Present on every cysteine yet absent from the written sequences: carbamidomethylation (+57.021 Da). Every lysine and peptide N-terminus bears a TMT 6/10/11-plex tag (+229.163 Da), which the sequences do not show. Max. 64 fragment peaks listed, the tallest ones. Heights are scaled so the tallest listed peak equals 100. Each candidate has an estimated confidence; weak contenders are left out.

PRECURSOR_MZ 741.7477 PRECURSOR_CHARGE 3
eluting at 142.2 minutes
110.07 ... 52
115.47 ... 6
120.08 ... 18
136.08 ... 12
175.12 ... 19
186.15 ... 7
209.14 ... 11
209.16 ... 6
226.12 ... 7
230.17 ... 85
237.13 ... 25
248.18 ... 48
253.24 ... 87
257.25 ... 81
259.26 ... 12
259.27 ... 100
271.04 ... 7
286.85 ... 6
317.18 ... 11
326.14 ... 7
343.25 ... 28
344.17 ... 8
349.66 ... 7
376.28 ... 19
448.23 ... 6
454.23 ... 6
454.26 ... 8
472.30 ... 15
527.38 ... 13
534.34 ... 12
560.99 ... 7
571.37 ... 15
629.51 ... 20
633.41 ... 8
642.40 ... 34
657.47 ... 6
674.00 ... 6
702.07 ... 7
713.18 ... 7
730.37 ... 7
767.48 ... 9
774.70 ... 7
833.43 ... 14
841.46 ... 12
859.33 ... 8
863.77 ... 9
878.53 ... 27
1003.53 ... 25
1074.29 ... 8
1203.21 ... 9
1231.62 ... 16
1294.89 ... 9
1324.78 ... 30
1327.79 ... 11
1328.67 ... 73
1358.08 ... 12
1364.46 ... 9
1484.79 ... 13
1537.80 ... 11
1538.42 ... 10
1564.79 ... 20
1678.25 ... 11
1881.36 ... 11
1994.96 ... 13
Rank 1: LEVAPRPPMAVTNAVSWR
Probability: 0.99
Other possibilities: -
Modifications: only the fixed ones | Chemical formula: C97[13C]4H164N27[15N]O26S | Theoretical neutral mass: 2222.2197 Da | Error: +0.7 ppm | Explained intensity: 33% | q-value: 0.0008 | Taxon: Mytilus galloprovincialis
Assignments:
175.12,y1
448.23,y3
833.43,y7
1003.53,y9
1231.62,y11
1328.67,y12
1484.79,y13
343.25,b1
472.30,b2
571.37,b3
642.40,b4
344.17,y2-NH3
1564.79,y14-NH3
878.53,b6-NH3
230.17,intact tag

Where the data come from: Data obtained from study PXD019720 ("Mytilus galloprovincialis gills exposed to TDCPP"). Sample from Mytilus galloprovincialis. Conditions of this sample: run type: fraction series; material: gills; mixed conditions: control, solvent control (acetone) and TDCPP 10 µg/L at 7 and 28 days; extract: high pH reversed-phase peptide fraction; fraction: fraction 8. Digestion of the proteins employed trypsin. MS/MS acquired on LTQ Orbitrap Elite.